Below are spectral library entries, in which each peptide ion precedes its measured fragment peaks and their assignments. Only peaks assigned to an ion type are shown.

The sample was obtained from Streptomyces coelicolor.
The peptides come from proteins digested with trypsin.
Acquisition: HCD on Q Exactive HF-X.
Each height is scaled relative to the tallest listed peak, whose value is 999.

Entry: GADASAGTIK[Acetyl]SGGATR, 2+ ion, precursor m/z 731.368
    101.071 [70] a2
    126.092 [74] imm(K(ac)-NH3)
    129.066 [197] b2
    131.082 [21] internal AS-CO
    159.076 [94] internal AS
    175.119 [115] y1
    187.071 [74] internal AD
    212.103 [50] internal ASA-H2O
    216.098 [34] a3
    230.114 [27] internal ASA
    244.093 [546] b3
    256.092 [53] internal DAS-H2O
    258.108 [30] internal ADA
    259.139 [23] y2-NH3
    274.103 [52] internal DAS
    276.166 [55] y2
    287.135 [154] a4
    297.121 [18] b4-H2O
    315.130 [177] b4
    317.145 [19] internal SAGT
    345.140 [24] internal ADAS
    347.204 [30] y3
    374.167 [35] a5
    384.151 [183] b5-H2O
    402.162 [139] b5
    404.225 [50] y4
    416.236 [19] y8(2+)
    445.205 [22] a6
    455.188 [104] b6-H2O
    461.246 [191] y5
    473.199 [66] b6
    486.267 [50] y10-H2O(2+)
    512.208 [24] b7-H2O
    521.783 [40] y11-H2O(2+)
    530.223 [18] b7
    531.255 [19] y6-NH3
    548.279 [500] y6
    565.303 [46] y12-H2O(2+)
    613.258 [84] b8-H2O
    631.269 [22] b8
    701.363 [23] y7-NH3
    718.384 [637] y7
    722.358 [20] parent-H2O(2+)
    726.343 [46] b9-H2O
    831.468 [380] y8
    914.499 [21] y9-H2O
    932.516 [266] y9
    971.527 [126] y10-H2O
    989.538 [999] y10
    1042.563 [69] y11-H2O
    1060.575 [496] y11
    1129.597 [83] y12-H2O
    1147.607 [411] y12
    1218.646 [44] y13
Posterior probability: 99%

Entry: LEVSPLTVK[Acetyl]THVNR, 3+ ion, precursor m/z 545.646
    102.055 [108] imm(E)
    110.071 [207] imm(H)
    112.087 [28] imm(R-NH3)
    126.091 [265] imm(K(ac)-NH3)
    143.118 [44] imm(K(ac))
    157.097 [87] internal SP-CO
    158.092 [30] y1-NH3
    159.113 [84] internal VS-CO
    173.128 [70] internal TV-CO
    175.119 [247] y1
    183.112 [32] internal TV-H2O
    183.149 [308] internal PL-CO
    185.092 [133] internal SP
    187.107 [122] internal VS
    201.123 [119] internal TV
    211.108 [25] internal EV-H2O
    211.144 [183] internal PL
    215.139 [867] a2
    229.119 [34] internal EV
    243.133 [999] b2
    270.181 [30] internal VK[Acetyl]
    272.134 [34] y2-NH3
    280.165 [41] internal SPL-H2O
    289.161 [130] y2
    294.180 [78] internal PLT-H2O
    298.177 [63] internal SPL
    312.191 [138] internal PLT
    342.201 [66] b3
    353.217 [74] internal TVK[Acetyl]-H2O
    371.229 [37] internal TVK[Acetyl]
    388.229 [111] y3
    398.724 [71] y6(2+)
    399.225 [82] internal SPLT
    429.233 [30] b4
    448.260 [59] y7(2+)
    489.777 [38] y8-H2O(2+)
    498.782 [240] y8(2+)
    525.290 [164] y4
    555.325 [116] y9(2+)
    594.843 [125] y10-H2O(2+)
    603.851 [429] y10(2+)
    626.335 [325] y5
    638.365 [39] y11-H2O(2+)
    647.369 [173] y11(2+)
    696.905 [25] y12(2+)
    796.442 [474] y6
    895.508 [292] y7
    979.536 [33] y8-NH3
    996.557 [476] y8
    1109.644 [90] y9
    1206.699 [68] y10
Posterior probability: 99%

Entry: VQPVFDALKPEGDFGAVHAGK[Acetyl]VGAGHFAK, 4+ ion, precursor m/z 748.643
    110.071 [367] imm(H)
    120.081 [290] imm(F)
    126.091 [234] imm(K(ac)-NH3)
    129.102 [357] y1-H2O
    147.113 [88] y1
    200.139 [126] a2
    201.123 [57] y2-NH3
    211.107 [524] b2-NH3
    218.150 [70] y2
    228.134 [999] b2
    334.139 [170] internal FDA
    344.195 [101] internal PVF
    365.219 [114] y3
    399.151 [62] internal PEGD
    459.224 [248] internal PVFD
    502.272 [121] y4
    530.260 [312] internal PVFDA
    559.298 [67] y5
    611.328 [229] y12(2+)
    643.345 [243] internal PVFDAL
    665.331 [133] y20(3+)
    687.356 [190] y7
    691.864 [70] y27(4+)
    692.109 [135] y27(4+) isotope
    692.363 [105] y27(4+) 2nd isotope
    786.425 [109] y8
    798.424 [127] y16(2+)
    798.928 [150] y16(2+) isotope
    807.749 [66] y24(3+)
    808.082 [107] y24(3+) isotope
    856.776 [214] y25(3+)
    857.103 [415] y25(3+) isotope
    876.443 [75] b26(3+)
    884.452 [112] y18(2+)
    889.790 [63] y26(3+)
    922.149 [573] y27(3+)
    988.990 [103] y20-NH3(2+)
    997.498 [786] y20(2+)
    1013.551 [223] y10
    1061.539 [173] y21(2+)
    1084.588 [252] y11
    1103.567 [65] b21(2+)
    1221.646 [127] y12
Posterior probability: 99%

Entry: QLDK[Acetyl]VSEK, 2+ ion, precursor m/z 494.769
    101.071 [128] a1
    102.055 [80] imm(E)
    126.092 [999] imm(K(ac)-NH3)
    129.103 [413] y1-H2O
    130.087 [267] y1-NH3
    143.118 [67] imm(K(ac))
    147.113 [499] y1
    189.087 [36] internal SE-CO
    214.155 [234] a2
    217.082 [47] internal SE
    224.139 [68] b2-H2O
    225.123 [100] b2-NH3
    242.151 [34] b2
    242.185 [36] internal K[Acetyl]V-CO
    258.145 [148] y2-H2O
    270.182 [26] internal K[Acetyl]V
    276.155 [126] y2
    286.140 [173] internal DK[Acetyl]
    308.171 [30] y5-NH3(2+)
    339.163 [54] b3-H2O
    340.149 [57] b3-NH3
    345.178 [44] y3-H2O
    348.191 [27] b6-H2O(2+)
    357.173 [97] b3
    357.215 [22] internal K[Acetyl]VS
    363.188 [613] y3
    374.199 [35] y6(2+)
    385.207 [82] internal DK[Acetyl]V
    399.226 [34] internal LDK[Acetyl]
    444.247 [38] y4-H2O
    462.256 [389] y4
    472.242 [26] internal DK[Acetyl]VS
    485.765 [607] parent-H2O(2+)
    509.271 [160] b4-H2O
    510.259 [165] b4-NH3
    608.341 [121] b5-H2O
    632.363 [183] y5
    695.374 [85] b6-H2O
    729.373 [40] y6-H2O
    747.390 [477] y6
    824.418 [73] b7-H2O
    860.473 [69] y7
Posterior probability: 99%

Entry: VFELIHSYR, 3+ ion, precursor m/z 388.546
    102.055 [28] imm(E)
    110.071 [977] imm(H)
    120.081 [999] imm(F)
    136.075 [36] imm(Y)
    175.119 [131] y1
    215.138 [132] internal EL-CO
    219.148 [163] a2
    223.155 [28] internal IH-CO
    225.097 [45] internal HS
    243.134 [71] internal EL
    247.141 [30] b2
    249.122 [194] internal FE-CO
    251.148 [74] internal IH
    272.633 [39] y4-H2O(2+)
    277.117 [305] internal FE
    281.639 [293] y4(2+)
    338.181 [139] y2
    390.200 [59] internal FEL
    394.722 [50] y6(2+)
    425.213 [276] y3
    450.238 [112] y7-H2O(2+)
    459.244 [62] y7(2+)
    532.775 [48] y8(2+)
    545.245 [30] y4-NH3
    562.272 [446] y4
    675.354 [209] y5
    788.438 [171] y6
    917.477 [49] y7
Posterior probability: 99%

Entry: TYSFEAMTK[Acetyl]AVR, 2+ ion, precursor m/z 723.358
    102.055 [50] imm(E)
    120.081 [274] imm(F)
    126.091 [197] imm(K(ac)-NH3)
    136.076 [200] imm(Y)
    143.118 [31] imm(K(ac))
    158.092 [61] y1-NH3
    175.119 [187] y1
    207.112 [181] internal SF-CO
    235.107 [93] internal SF
    237.123 [999] a2
    249.124 [31] internal FE-CO
    251.102 [30] internal YS
    265.118 [299] b2
    274.187 [29] y2
    277.118 [41] internal FE
    334.140 [168] b3-H2O
    345.222 [62] y3
    348.155 [30] internal FEA
    352.150 [114] b3
    364.149 [57] internal SFE
    435.185 [31] internal SFEA
    515.331 [68] y4
    616.380 [193] y5
    747.418 [285] y6
    818.455 [503] y7
    929.483 [40] y8-H2O
    947.497 [398] y8
    1094.564 [195] y9
    1163.589 [32] y10-H2O
    1181.595 [582] y10
Posterior probability: 99%